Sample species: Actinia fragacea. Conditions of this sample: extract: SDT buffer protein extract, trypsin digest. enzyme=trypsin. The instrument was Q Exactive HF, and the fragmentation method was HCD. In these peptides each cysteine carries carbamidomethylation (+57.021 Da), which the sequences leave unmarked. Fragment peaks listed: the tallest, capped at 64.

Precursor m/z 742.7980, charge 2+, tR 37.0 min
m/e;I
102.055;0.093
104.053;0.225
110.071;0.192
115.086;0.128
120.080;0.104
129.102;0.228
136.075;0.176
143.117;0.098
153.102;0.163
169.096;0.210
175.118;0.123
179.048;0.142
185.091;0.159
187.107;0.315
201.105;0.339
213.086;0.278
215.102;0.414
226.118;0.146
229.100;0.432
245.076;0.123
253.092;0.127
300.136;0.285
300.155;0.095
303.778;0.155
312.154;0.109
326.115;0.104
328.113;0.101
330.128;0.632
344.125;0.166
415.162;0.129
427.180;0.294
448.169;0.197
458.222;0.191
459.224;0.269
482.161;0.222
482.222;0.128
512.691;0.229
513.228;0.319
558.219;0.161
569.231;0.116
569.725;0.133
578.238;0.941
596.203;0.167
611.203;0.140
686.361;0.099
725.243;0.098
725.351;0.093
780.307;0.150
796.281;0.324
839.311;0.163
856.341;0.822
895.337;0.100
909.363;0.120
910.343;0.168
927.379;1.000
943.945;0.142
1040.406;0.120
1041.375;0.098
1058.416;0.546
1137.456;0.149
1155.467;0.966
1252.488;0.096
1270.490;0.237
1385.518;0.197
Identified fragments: 513.228 = y4, 856.341 = y8, 927.379 = y9 +A, 1058.416 = y10 +M, 1155.467 = y11 +P, 578.238 = y11(2+), 1270.490 = y12 +D, 1385.518 = y13 +D, 215.102 = b2 +VD, 330.128 = b3 +D, 427.180 = b4 +P, 558.219 = b5 +M, 839.311 = y8-NH3, 909.363 = y9-H2O, 910.343 = y9-NH3, 1040.406 = y10-H2O, 1137.456 = y11-H2O, 569.231 = y11-H2O(2+), 569.725 = y11-NH3(2+), 1252.488 = y12-H2O, 187.107 = a2, 185.091 = int. DP-CO, 201.105 = int. PM-CO, 213.086 = int. DP, 229.100 = int. PM, 245.076 = int. DE, 253.092 = int. DH, 300.136 = int. PMA, 328.113 = int. DDP, 344.125 = int. DPM, 415.162 = int. DPMA, 102.055 = immonium E, 104.053 = immonium M, 110.071 = immonium H
What it could be: {"VDDPMANGGDHDEL": "confident"}
Formula: C59H89N17O26S | Precursor mass error: -4.8 ppm | Bond coverage: 7 of 13 | Termini: one end was not made by the enzyme